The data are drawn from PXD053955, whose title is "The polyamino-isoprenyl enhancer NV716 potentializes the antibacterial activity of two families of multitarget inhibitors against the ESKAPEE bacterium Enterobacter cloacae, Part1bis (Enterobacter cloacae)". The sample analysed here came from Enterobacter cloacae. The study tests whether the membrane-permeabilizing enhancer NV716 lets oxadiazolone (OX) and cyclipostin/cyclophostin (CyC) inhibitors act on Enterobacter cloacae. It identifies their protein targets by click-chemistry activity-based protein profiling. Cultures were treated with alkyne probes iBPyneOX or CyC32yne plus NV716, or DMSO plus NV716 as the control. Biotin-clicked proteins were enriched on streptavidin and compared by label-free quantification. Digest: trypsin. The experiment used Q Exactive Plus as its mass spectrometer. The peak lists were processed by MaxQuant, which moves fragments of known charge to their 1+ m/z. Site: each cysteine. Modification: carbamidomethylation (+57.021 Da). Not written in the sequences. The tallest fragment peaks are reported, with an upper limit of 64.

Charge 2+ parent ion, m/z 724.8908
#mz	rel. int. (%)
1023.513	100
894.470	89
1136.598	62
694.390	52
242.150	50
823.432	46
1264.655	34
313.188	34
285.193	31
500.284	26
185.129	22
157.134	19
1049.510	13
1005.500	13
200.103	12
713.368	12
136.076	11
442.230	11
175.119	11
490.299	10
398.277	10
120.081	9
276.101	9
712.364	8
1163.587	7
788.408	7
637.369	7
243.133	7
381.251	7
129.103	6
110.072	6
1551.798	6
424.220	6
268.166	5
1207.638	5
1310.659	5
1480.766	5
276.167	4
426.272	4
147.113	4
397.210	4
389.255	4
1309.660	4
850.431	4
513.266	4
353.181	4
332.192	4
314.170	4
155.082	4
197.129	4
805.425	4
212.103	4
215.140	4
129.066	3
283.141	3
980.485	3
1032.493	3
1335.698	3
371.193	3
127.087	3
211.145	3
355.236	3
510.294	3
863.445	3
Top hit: LAGALEAEGFTLTR, probability 0.99
Molecular formula: C64H105N17O21 | Calculated monoisotopic mass: 1447.7671 Da | Mass error: -0.0 ppm | Intensity explained: 76% | Bond coverage: 13 of 13 | Measured neutral mass: 1447.767 Da | Residues whose order the peaks leave open: none
Peak annotations: 120.081 (imm. F), 129.066 (internal AG), 157.134 (a2), 175.119 (y1), 185.129 (b2), 197.129 (internal TL-H2O), 200.103 (internal AGA), 215.140 (internal TL), 242.150 (b3), 243.133 (internal LE), 276.167 (y2), 285.193 (a4), 313.188 (b4), 314.170 (internal ALE), 371.193 (internal GALE), 389.255 (y3), 398.277 (a5), 426.272 (b5), 490.299 (y4), 637.369 (y5), 694.390 (y6), 805.425 (y7-H2O), 823.432 (y7), 894.470 (y8), 1005.500 (y9-H2O), 1023.513 (y9), 1136.598 (y10), 1207.638 (y11), 1264.655 (y12), 1335.698 (y13)